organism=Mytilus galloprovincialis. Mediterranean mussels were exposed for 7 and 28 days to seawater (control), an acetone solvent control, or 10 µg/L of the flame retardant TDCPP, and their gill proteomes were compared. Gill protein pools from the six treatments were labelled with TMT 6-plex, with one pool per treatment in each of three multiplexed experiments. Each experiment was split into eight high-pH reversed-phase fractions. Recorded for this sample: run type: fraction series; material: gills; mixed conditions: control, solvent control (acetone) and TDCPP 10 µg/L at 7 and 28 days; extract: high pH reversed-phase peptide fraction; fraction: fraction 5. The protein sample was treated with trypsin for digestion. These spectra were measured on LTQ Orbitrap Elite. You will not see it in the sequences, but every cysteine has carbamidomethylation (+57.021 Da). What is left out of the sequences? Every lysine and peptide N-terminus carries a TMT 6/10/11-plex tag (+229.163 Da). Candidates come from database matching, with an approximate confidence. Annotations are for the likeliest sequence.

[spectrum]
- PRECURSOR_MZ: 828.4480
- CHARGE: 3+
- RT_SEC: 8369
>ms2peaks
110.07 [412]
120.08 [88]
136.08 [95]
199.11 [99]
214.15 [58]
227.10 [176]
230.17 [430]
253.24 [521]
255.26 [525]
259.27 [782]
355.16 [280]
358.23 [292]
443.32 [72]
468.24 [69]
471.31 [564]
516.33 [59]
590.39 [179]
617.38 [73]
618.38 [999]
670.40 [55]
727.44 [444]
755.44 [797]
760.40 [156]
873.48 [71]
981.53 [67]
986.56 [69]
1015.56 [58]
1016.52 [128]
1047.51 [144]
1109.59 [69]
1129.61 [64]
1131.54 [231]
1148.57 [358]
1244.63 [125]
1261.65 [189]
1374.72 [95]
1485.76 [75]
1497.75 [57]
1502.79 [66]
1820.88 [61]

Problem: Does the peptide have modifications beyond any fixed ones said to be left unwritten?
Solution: No, there is none to report.

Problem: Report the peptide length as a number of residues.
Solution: 18 residues long.

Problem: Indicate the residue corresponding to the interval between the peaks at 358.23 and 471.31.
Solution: Between the peaks lies a gap of 113.08, matching leucine or isoleucine (L/I), for which the residue mass is 113.08.

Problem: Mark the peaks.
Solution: b3 at 618.38; b4 at 755.44; b2 at 471.31; a4 at 727.44; intact tag at 230.17; imm H at 110.07; y9 at 1148.57; b1 at 358.23; int PEQ at 355.16; y9-NH3 at 1131.54; y10 at 1261.65; a3 at 590.39; int PE at 227.10; y8 at 1047.51; y10-NH3 at 1244.63; int PE-CO at 199.11; y11 at 1374.72; imm F at 120.08; y12-NH3 at 1485.76; a2 at 443.32; int PEQL at 468.24; b7 at 1109.59; b6 at 981.53; y12 at 1502.79; int TGK at 516.33

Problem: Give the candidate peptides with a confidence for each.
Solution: QLFHPEQLITGKEDAANN - very strong

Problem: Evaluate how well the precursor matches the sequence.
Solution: m/z (calc) = 828.4480; error = 0.0 ppm.

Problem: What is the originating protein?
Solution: Tubulin alpha chain (MGAL_10B056599, A0A8B6C1D5), residues 85 to 102 (other genes whose proteins hold it: 7).

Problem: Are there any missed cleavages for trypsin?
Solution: Count: 1. Location: after K12.

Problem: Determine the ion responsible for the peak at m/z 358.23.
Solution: At m/z 358.23: b1, corresponding to the first residue (Q), charge 1+.